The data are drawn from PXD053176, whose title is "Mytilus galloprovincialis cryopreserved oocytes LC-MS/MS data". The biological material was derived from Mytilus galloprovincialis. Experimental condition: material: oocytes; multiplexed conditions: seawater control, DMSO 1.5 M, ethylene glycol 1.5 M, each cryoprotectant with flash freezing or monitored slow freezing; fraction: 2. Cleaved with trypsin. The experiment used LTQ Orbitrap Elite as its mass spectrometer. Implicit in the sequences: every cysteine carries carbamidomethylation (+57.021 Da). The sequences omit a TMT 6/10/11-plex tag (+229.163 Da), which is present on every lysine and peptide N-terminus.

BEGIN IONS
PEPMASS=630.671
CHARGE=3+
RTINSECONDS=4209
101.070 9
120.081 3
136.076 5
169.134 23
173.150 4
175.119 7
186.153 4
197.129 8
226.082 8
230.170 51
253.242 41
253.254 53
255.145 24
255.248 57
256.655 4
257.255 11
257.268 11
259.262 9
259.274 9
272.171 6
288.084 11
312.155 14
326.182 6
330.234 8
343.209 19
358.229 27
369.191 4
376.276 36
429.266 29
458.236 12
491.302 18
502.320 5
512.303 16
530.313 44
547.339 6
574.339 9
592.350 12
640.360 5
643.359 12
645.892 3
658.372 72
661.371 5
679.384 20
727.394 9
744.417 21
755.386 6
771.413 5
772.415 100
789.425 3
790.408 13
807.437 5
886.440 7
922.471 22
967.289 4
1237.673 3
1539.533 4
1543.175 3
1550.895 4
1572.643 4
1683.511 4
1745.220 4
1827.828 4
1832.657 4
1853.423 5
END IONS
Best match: not identified